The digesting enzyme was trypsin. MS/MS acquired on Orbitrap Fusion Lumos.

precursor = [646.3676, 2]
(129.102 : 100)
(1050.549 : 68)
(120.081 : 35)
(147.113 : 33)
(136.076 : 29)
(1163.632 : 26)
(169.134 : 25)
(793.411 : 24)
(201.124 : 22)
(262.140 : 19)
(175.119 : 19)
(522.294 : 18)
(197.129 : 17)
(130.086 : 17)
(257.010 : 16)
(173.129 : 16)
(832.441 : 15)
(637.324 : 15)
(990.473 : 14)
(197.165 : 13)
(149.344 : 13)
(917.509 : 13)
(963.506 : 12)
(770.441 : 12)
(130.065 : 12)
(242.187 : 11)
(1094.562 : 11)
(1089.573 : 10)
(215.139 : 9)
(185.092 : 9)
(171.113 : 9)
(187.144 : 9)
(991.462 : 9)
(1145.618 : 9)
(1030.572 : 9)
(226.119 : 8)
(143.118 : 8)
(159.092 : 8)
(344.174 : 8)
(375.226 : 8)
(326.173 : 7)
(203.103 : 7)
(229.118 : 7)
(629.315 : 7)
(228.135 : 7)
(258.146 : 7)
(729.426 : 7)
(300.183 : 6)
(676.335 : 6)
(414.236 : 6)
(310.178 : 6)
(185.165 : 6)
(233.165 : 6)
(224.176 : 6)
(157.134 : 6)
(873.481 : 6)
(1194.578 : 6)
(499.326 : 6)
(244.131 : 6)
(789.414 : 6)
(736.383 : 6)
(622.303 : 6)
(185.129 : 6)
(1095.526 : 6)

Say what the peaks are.
y1 +K 147.113; y2 +D 262.140; y3 +L 375.226; y4 +F 522.294; y5 +D 637.324; y6 +V 736.383; y7 +G 793.411; y10 +SGI 1050.549; y11 +L 1163.632; b2 +KL 242.187; b5 +SGI 499.326; b8 +GVD 770.441; b9 +F 917.509; b11 +LD 1145.618; y1-18 129.102; y1-17 130.086; y2-18 244.131; b2-18 224.176; internal GIG 228.135; internal LSG 258.146; Imm-F 120.081

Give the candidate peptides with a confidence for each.
KLSGIGVDFLDK (confident)